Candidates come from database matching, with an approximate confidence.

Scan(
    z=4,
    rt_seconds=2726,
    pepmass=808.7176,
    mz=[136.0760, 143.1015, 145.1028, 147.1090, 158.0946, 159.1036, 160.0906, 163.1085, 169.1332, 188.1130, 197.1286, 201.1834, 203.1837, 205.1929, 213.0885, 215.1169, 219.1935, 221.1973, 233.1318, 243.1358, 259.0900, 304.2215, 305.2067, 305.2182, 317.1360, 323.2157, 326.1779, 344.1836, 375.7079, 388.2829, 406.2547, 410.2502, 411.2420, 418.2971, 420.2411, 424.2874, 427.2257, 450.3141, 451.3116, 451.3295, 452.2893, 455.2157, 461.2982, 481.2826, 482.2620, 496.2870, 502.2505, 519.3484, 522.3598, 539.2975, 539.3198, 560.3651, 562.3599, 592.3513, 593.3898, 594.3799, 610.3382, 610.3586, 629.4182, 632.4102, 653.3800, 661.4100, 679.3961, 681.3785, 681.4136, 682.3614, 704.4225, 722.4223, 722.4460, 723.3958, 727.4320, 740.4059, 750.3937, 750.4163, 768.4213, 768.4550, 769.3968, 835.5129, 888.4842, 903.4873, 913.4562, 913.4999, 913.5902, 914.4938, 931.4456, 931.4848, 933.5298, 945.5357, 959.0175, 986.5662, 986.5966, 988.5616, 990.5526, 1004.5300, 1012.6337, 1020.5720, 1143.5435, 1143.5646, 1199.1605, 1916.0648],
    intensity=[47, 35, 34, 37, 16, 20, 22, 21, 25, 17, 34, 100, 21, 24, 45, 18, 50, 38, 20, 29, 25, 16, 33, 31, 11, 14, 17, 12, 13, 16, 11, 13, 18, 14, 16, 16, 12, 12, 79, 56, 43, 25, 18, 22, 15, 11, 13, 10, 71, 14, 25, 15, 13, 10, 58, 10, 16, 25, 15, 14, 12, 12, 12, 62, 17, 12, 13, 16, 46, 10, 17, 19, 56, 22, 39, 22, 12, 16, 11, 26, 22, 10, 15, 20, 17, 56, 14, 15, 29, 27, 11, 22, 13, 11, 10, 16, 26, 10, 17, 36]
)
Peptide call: [+304.2054]-FSAASYPDLEVK[+304.2054]PVVNALEAAK[+304.2054]
Match probability: 99%
Lower-ranked matches: nothing close
Modified residues: an iTRAQ 8-plex tag on the N-terminus, an iTRAQ 8-plex tag on K12 and an iTRAQ 8-plex tag on K22
Molecular formula: C127[13C]21H239N34[15N]3O42
Calculated monoisotopic mass: 3230.8319 Da
Cleavages seen: 13 of 21
Precursor neutral mass: 3230.841 Da
Ion assignments:
136.0760  Y immonium
424.2874  a(1)
451.3116  y(1)
452.2893  b(1)
455.2157  int. PDLE
522.3598  y(2)
539.3198  b(2)
592.3513  b(3)-H2O
593.3898  y(3)
610.3586  b(3)
681.3785  b(4)
704.4225  y(4)-H2O
722.4460  y(4)
750.4163  b(5)-H2O
768.4213  b(5)
835.5129  y(5)
903.4873  a(6)
913.4562  b(6)-H2O
931.4848  b(6)
959.0175  b(12)++
1143.5646  b(8)
1199.1605  b(17)++

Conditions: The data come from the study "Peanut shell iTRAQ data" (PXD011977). Species sampled: Arachis hypogaea. Conditions of this sample: run type: fraction series; material: shell; extract: high-pH reversed-phase peptide fraction; itraq channels: mixed treatment conditions. Protein digestion was performed with trypsin. Instrument: TripleTOF 5600.